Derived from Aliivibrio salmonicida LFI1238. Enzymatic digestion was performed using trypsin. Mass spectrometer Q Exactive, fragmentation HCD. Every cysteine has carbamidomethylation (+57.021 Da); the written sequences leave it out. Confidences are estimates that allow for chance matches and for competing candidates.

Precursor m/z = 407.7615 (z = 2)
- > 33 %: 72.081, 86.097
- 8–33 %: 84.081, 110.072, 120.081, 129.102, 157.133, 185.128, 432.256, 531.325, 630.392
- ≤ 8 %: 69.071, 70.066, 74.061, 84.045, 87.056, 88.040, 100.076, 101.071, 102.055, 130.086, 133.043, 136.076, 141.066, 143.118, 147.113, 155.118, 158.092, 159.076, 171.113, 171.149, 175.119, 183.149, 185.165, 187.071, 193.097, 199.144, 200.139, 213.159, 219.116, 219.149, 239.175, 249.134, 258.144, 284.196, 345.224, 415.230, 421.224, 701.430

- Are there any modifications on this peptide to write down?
  No.

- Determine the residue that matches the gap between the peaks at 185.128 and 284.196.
  They sit 99.068 apart, and that matches valine (V) (residue mass 99.068).

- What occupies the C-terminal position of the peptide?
  The residue is arginine (R).

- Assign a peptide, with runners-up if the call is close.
  IAVVSGIR
Match confidence: 99%

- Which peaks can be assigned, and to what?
  Imm-V = 72.081, Imm-L/I = 86.097, int AV-CO = 143.118, a2 = 157.133, y1-NH3 = 158.092, int AV = 171.113, int VV-CO = 171.149, y1 = 175.119, b2 = 185.128, int VV = 199.144, int SGI = 258.144, b3 = 284.196, y3 = 345.224, y4-NH3 = 415.230, y4 = 432.256, y5 = 531.325, y6 = 630.392, y7 = 701.430

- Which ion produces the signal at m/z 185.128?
  The ion observed at m/z 185.128 is b2. It represents the first 2 residues (IA), charge 1+.

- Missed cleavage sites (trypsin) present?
  None present.

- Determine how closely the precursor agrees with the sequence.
  Compared with the calculated m/z (407.7609), the error amounts to +1.5 ppm.